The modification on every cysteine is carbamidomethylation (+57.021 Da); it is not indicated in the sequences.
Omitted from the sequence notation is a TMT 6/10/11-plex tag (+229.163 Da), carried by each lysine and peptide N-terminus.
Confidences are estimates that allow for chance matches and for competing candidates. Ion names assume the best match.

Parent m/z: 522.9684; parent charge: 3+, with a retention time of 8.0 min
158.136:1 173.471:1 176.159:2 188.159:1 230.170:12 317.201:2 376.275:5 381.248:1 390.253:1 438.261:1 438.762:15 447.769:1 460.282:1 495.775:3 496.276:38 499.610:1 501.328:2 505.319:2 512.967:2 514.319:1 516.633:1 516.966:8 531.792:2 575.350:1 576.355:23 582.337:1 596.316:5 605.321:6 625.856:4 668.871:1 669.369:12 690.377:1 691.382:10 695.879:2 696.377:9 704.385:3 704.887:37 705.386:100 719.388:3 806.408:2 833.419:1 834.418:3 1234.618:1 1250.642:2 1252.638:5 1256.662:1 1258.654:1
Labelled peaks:
376.275  y1
505.319  y2
576.355  y3
691.382  y4
806.408  y5
582.337  y6^2
625.856  y7^2
317.201  b1
381.248  b3^2
438.762  b4^2
496.276  b5^2
531.792  b6^2
596.316  b7^2
516.966  p-18^3
230.170  intact tag
Candidate: SSKDDAEK, probability 99%
Molecular formula: C58[13C]12H118N13[15N]3O23
Calculated mass: 1565.8869 Da
Intensity explained: 38%
Backbone bonds with an ion: 7 of 7
Organism: Chaetomium thermophilum
Observed mass: 1565.883 Da

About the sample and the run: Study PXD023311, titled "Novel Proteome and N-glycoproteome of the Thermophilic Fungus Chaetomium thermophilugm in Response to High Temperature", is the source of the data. Sampled organism(s): Thermochaetoides thermophila. Recorded for this sample: strain: CGMCC 3.17990; material: mycelium; medium: CCM medium; time: 3 days growth; temperature: 30, 50 and 55 °C mixed in one TMT set; fraction: 7. The digestion used trypsin. Setup: Q Exactive Plus, HCD.